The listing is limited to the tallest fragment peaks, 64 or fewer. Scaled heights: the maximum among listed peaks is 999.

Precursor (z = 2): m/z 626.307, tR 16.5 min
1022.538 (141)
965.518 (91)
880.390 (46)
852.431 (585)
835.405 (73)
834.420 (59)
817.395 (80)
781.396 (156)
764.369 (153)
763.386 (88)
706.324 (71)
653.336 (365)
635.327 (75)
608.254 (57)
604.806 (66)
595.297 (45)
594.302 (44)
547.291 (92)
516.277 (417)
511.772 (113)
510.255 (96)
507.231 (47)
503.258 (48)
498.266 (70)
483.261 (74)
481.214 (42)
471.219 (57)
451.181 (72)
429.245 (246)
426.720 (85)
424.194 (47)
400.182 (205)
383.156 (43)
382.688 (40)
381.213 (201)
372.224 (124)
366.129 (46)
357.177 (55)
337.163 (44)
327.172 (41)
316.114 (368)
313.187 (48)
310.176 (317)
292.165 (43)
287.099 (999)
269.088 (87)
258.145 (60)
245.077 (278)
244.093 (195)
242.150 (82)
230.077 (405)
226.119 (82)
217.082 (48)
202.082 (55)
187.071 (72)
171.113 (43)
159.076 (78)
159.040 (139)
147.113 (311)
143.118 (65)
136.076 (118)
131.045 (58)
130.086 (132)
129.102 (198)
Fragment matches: y1 (147.113), y3 (372.224), y4 (429.245), y5 (516.277), y6 (653.336), y6^2 (327.172), y7 (781.396), y8 (852.431), y8^2 (426.720), y9 (965.518), y9^2 (483.261), y10 (1022.538), y10^2 (511.772), y11^2 (547.291), b1 (159.040), b2 (230.077), b3 (287.099), b4 (400.182), b5 (471.219), b9 (880.390), y1-H2O (129.102), y1-NH3 (130.086), y2-NH3 (258.145), y5-H2O (498.266), y6-H2O (635.327), y7-H2O (763.386), y7-NH3 (764.369), y7-NH3^2 (382.688), y8-H2O (834.420), y8-NH3 (835.405), y10-NH3^2 (503.258), b3-H2O (269.088), a1 (131.045), a2 (202.082), int(GL-CO) (143.118), int(GL) (171.113), int(PQ) (226.119), int(AGL) (242.150), int(LAQ) (313.187), int(AQH) (337.163), int(AQHS) (424.194)
Putative peptide: [+43.0058]-DAGLAQHSGPQK
Estimated probability: 0.99
Elemental formula: C51H82N18O19
Monoisotopic mass: 1250.6004 Da
Share of listed intensity explained: 72%
Protein match: FYVE, RhoGEF and PH domain-containing protein 3 (FGD3, Q5JSP0)
Precursor neutral mass: 1250.599 Da
Order not shown by the fragments: P10-Q11

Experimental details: Species sampled: Homo sapiens. Sample details: clinical group: histologically normal; time: adult; material: CD4+ T cells; extract: basic reversed-phase peptide fractionation; method: basic reversed-phase fractionation, LTQ Orbitrap Elite; fraction: 07. Protease: trypsin. The spectra were recorded with HCD fragmentation.